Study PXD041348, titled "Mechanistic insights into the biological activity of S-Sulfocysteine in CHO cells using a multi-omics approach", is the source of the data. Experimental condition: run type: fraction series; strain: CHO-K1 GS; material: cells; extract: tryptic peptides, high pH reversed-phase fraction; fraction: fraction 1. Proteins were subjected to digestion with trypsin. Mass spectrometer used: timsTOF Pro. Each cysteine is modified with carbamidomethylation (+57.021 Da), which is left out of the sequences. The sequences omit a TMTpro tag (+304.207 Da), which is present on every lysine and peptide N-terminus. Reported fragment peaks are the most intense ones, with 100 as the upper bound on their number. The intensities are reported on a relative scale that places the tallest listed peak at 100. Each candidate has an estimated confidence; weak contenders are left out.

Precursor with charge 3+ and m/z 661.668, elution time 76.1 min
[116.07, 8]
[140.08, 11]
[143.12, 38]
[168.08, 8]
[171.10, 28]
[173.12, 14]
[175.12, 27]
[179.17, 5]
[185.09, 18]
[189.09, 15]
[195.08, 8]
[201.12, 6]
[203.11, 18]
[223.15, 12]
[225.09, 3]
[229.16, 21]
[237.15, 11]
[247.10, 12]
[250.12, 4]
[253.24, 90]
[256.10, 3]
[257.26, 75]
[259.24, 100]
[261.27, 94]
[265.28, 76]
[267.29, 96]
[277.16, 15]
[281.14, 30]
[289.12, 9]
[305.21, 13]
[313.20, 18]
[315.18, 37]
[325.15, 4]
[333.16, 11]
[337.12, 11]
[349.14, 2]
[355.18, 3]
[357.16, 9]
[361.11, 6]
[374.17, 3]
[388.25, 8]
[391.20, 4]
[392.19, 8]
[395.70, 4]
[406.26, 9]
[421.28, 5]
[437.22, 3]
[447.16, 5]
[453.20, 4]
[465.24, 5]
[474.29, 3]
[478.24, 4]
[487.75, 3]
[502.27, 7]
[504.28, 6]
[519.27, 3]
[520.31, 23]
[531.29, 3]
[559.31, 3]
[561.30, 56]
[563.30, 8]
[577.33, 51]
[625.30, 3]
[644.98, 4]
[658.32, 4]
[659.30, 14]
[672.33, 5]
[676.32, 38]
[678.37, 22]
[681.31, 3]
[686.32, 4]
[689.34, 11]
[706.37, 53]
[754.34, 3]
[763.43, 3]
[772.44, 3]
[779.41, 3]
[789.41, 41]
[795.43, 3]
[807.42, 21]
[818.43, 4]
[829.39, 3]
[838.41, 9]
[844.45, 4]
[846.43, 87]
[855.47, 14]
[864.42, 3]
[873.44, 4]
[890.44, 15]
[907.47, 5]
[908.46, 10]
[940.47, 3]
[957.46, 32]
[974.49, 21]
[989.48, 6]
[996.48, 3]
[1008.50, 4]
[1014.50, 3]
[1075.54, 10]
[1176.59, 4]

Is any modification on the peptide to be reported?
No modification to report.

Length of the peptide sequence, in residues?
16 residues.

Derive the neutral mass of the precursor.
First m/z − 1.00728, then × 3: 1981.982 Da.

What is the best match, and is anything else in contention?
TNGETTTQGLDGLSER
Confidence: 99%
Competing matches: none

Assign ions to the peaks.
* 846.43 = y8
* 561.30 = y5
* 706.37 = b4
* 577.33 = b3
* 789.41 = y7
* 676.32 = y6
* 957.46 = y9-NH3
* 175.12 = y1
* 520.31 = b2
* 678.37 = a4
* 807.42 = b5
* 974.49 = y9
* 890.44 = b6-H2O
* 659.30 = y6-NH3
* 305.21 = cleaved tag
* 689.34 = b4-NH3
* 908.46 = b6
* 1075.54 = y10
* 406.26 = b1
* 504.28 = y4
* 391.20 = y3
* 1176.59 = y11
* 658.32 = y6-H2O
* 487.75 = y9++
* 829.39 = y8-NH3
* 559.31 = b3-H2O
* 374.17 = y3-NH3

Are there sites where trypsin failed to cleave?
No missed cleavages.